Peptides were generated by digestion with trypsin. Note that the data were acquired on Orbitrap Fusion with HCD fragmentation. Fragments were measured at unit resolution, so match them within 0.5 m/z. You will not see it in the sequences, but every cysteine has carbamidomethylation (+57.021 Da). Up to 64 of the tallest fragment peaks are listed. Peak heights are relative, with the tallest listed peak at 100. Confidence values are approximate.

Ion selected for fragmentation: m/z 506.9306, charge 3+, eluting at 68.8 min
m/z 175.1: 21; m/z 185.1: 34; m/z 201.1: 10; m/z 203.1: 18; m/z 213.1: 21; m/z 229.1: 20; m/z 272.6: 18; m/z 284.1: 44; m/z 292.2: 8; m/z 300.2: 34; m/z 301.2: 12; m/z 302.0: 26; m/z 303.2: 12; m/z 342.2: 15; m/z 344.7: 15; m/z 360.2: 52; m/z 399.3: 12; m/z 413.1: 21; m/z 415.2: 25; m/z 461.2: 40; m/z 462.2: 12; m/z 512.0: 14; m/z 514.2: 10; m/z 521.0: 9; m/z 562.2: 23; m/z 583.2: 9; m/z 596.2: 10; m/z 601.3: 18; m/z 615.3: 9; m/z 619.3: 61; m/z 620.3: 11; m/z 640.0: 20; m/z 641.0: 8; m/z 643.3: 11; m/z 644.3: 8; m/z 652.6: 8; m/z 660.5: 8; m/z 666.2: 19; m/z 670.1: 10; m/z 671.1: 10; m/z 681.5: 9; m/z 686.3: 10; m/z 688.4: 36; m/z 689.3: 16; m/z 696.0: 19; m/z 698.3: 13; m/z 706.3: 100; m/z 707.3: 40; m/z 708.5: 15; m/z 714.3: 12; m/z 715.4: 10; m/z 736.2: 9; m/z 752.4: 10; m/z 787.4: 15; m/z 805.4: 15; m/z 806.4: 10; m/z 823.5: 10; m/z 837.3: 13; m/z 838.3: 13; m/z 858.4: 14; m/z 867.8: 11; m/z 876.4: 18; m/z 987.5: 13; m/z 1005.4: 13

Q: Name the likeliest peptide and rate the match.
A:
  DSVIVEAVSGTTGAGR | 0.99

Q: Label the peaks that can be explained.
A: 175.1: y1; 303.2: y3; 360.2: y4; 461.2: y5; 562.2: y6; 619.3: y7; 706.3: y8; 805.4: y9; 876.4: y10; 1005.4: y11; 203.1: b2; 302.0: b3; 415.2: b4; 514.2: b5; 643.3: b6; 714.3: b7; 342.2: y4-H2O; 601.3: y7-H2O; 185.1: b2-H2O; 284.1: b3-H2O; 615.3: a6; 686.3: a7; 462.2: y5 M+1; 620.3: y7 M+1; 707.3: y8 M+1; 806.4: y9 M+1

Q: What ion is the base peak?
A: For m/z 706.3, the assignment is y8: the last 8 residues (SGTTGAGR), charge 1+.

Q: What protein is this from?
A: N-acetyl-gamma-glutamyl-phosphate reductase (argC, D6GTX7), residues 174 to 189.